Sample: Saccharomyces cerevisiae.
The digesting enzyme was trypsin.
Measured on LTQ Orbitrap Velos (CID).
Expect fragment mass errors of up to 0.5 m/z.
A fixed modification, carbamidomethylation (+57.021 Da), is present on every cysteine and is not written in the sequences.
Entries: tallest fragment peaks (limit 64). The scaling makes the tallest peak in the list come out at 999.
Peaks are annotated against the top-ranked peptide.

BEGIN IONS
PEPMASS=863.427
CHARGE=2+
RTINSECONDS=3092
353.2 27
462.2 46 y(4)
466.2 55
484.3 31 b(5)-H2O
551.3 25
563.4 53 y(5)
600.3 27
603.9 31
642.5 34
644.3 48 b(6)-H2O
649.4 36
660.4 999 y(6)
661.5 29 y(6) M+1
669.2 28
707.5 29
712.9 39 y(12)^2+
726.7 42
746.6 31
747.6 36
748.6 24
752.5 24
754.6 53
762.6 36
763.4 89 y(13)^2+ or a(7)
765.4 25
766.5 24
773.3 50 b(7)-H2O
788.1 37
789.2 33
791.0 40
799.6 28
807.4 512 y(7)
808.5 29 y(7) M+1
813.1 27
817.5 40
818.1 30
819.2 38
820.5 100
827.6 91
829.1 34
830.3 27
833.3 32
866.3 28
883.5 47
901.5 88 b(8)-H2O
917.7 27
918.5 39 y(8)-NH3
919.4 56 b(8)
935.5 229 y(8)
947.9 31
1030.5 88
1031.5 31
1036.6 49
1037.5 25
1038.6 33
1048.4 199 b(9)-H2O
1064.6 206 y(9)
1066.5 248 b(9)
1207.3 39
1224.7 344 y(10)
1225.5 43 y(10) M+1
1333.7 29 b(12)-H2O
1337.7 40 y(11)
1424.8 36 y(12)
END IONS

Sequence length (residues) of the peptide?
Peptide length = 15 residues.

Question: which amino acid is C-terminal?
Arginine (R).

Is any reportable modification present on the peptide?
No modification to report.

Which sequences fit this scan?
SLTSLCEQFPTSSLR
P(correct): 0.99
Alternative assignments: none close